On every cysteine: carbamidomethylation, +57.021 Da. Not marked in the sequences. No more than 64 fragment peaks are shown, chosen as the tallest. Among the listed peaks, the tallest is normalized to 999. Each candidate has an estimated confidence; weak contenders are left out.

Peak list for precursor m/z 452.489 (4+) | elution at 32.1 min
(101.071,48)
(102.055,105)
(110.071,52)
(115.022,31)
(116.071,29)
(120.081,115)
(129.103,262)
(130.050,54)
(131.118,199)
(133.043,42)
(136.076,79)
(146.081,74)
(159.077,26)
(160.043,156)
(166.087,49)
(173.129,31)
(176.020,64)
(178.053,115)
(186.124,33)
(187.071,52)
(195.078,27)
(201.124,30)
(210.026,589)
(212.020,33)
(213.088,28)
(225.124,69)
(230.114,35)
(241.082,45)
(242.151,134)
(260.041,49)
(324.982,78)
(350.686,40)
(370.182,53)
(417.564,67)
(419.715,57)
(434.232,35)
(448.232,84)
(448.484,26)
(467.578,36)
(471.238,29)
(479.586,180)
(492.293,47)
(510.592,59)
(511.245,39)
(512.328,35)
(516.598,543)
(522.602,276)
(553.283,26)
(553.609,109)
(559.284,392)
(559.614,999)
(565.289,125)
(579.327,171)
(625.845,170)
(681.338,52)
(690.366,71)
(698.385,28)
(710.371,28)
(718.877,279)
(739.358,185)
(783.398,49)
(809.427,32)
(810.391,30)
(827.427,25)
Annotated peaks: 166.087 = y1 +F, 492.293 = y4 +ARV, 579.327 = y5 +S, 739.358 = y6 +C, 370.182 = y6 2+, 434.232 = y7 2+ +K, 625.845 = y11 2+, 417.564 = y11 3+, 690.366 = y12 2+ +E, 718.877 = y13 2+ +G, 479.586 = y13 3+, 783.398 = y14 2+ +E, 522.602 = y14 3+, 565.289 = y15 3+ +Q, 242.151 = b2 +LQ, 225.124 = b2-NH3, 448.232 = p-NH3 4+, 101.071 = Q immonium, 102.055 = E immonium, 120.081 = F immonium, 133.043 = C(cam) immonium, 448.484 = p-NH3 4+ 13C
Match: LQEGEGRLGKCSARVF, 99%
PTMs: only the fixed ones; Monoisotopic mass: 1805.9207 Da; Matched intensity: 33%; Bonds covered: 10 of 15; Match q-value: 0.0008; Taxon: Homo sapiens

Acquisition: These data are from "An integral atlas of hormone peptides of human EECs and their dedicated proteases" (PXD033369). Derived from Homo sapiens. The sample: genotype: wild type. No protease was used to prepare these peptides. Note that the instrument was Orbitrap Exploris 480.